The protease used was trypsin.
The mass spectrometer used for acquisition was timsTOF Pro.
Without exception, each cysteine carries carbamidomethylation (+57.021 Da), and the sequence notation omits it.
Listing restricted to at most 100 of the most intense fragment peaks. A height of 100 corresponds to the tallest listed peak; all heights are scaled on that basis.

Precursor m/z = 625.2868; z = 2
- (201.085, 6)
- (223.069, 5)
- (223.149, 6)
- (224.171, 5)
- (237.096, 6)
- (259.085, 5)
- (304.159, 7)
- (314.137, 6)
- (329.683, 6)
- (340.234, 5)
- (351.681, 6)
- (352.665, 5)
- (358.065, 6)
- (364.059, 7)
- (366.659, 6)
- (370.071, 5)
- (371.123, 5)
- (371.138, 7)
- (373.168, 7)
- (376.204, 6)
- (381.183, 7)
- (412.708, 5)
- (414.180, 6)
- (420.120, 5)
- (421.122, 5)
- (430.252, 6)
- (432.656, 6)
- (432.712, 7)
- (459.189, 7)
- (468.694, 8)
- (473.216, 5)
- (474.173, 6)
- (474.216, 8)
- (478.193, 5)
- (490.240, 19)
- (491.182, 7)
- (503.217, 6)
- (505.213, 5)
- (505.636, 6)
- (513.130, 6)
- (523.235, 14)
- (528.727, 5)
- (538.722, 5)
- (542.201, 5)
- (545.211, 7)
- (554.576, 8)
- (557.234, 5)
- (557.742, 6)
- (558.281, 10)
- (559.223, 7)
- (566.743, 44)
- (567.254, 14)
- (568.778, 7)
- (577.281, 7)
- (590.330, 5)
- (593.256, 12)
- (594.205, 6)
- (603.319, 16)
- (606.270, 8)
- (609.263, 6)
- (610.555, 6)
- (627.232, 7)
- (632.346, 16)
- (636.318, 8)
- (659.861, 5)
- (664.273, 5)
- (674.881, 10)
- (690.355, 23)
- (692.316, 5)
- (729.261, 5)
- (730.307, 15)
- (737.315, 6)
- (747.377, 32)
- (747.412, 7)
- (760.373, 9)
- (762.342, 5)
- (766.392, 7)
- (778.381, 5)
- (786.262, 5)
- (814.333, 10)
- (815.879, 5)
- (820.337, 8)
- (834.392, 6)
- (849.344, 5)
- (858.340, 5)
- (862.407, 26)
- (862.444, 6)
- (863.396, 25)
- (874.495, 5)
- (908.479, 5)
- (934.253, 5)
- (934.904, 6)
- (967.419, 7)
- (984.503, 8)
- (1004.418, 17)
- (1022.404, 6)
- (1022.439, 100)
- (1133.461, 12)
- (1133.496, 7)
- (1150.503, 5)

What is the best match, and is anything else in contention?
1. VQCDGSIWER (99%)

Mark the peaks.
304.159 -> y2; 490.240 -> y3; 603.319 -> y4; 690.355 -> y5; 747.377 -> y6; 862.407 -> y7; 1022.439 -> y8; 1150.503 -> y9; 473.216 -> y3-17; 1004.418 -> y8-18; 503.217 -> y8-17(2+); 1133.461 -> y9-17; 566.743 -> y9-18(2+); 371.138 -> b3-17; 542.201 -> b5-18; 420.120 -> int. CDGS

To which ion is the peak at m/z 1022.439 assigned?
It is y8 at m/z 1022.439: the last 8 residues (CDGSIWER), charge 1+.